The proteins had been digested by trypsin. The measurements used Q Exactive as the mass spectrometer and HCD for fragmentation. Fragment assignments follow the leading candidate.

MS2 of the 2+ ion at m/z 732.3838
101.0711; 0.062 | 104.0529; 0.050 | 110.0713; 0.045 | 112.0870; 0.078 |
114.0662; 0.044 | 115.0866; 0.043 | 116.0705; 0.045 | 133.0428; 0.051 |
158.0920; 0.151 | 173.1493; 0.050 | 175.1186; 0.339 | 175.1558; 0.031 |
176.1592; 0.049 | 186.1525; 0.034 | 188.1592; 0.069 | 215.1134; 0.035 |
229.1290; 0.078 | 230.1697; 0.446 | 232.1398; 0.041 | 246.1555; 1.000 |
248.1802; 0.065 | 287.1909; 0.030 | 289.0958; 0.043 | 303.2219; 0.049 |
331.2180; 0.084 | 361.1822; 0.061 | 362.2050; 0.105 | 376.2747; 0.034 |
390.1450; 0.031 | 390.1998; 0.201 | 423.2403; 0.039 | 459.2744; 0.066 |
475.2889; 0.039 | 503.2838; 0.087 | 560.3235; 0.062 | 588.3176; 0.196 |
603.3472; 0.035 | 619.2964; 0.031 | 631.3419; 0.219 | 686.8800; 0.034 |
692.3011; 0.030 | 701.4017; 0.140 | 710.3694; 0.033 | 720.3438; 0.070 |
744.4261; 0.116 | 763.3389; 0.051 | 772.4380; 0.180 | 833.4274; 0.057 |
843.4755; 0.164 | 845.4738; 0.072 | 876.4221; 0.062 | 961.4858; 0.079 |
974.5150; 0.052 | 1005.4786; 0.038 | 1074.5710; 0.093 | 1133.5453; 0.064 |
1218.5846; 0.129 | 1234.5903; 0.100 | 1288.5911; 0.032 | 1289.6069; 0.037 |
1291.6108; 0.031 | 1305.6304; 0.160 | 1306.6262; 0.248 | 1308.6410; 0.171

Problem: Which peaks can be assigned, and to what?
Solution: 101.0711: Imm-Q, 112.0870: Imm-R-NH3, 133.0428: Imm-C(cam), 158.0920: y1-NH3, 175.1186: y1, 215.1134: y2-NH3, 230.1697: cleaved tag, 232.1398: y2, 362.2050: a1, 390.1450: int TC[+57.0215]Q, 390.1998: b1, 475.2889: a2, 503.2838: b2, 603.3472: a3, 619.2964: y5, 631.3419: b3, 720.3438: y6, 744.4261: b4, 833.4274: y7, 845.4738: b5, 961.4858: y8, 1074.5710: y9

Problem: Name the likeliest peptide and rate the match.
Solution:
* [+229.1629]-C[+57.0215]LQITC[+57.0215]QVGR	0.99